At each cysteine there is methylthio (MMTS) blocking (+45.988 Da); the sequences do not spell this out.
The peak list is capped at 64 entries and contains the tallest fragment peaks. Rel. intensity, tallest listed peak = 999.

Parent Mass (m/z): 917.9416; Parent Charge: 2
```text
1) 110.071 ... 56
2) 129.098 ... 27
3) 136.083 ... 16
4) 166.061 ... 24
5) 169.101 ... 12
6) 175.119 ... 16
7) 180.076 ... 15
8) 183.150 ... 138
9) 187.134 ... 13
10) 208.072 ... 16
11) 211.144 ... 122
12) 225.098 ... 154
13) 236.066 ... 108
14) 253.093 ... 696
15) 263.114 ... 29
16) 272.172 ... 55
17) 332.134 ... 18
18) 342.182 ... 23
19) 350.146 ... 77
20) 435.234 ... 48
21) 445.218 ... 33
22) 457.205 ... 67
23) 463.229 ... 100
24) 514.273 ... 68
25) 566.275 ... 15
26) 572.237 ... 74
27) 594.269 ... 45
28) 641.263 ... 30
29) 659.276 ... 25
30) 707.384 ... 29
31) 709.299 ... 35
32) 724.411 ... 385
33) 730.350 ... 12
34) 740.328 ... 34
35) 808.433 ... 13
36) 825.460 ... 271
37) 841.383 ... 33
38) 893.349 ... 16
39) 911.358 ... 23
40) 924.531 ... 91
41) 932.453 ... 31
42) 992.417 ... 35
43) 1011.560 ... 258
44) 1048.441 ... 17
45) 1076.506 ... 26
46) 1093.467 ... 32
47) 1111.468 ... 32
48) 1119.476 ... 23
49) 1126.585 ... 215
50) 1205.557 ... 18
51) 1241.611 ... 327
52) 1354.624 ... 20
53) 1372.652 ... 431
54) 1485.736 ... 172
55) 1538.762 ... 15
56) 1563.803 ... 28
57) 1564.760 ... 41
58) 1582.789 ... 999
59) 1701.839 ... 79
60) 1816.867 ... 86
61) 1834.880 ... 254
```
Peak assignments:
175.119  y(1) +R
272.172  y(2) +P
514.273  y(5) +GGQ
724.411  y(7) +PI
825.460  y(8) +T
924.531  y(9) +V
1011.560  y(10) +S
1126.585  y(11) +D
1241.611  y(12) +D
1372.652  y(13) +M
1485.736  y(14) +L
1582.789  y(15) +P
253.093  b(2) +DH
350.146  b(3) +P
463.229  b(4) +L
594.269  b(5) +M
709.299  b(6) +D
911.358  b(8) +DS
1111.468  b(10) +VT
707.384  y(7)-NH3
808.433  y(8)-NH3
1701.839  y(16)-H2O
332.134  b(3)-H2O
445.218  b(4)-H2O
893.349  b(8)-H2O
992.417  b(9)-H2O
1093.467  b(10)-H2O
225.098  a(2)
435.234  a(4)
566.275  a(5)
1834.880  precursor
183.150  internal PL-CO
211.144  internal PL
342.182  internal PLM
572.237  internal PLMDD
110.071  immonium H
Call: DHPLMDDSVTPIGGQPR
Match confidence: secure
Elemental formula: C77H123N23O27S
Monoisotopic mass: 1833.8679 Da
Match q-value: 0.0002
Protein: Semaphorin-4E (EOD39_21304, A0A444UT15)
Protein positions: 19-35
Order not fixed by the main ion series: D1-H2, P11-I12, G13-Q15

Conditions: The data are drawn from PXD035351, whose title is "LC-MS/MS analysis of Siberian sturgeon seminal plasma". The sample was prepared from Acipenser baerii. Conditions of this sample: material: seminal plasma; treatment: LH-RH injection. Cleaved with trypsin. The peptides were measured on Orbitrap Exploris 480.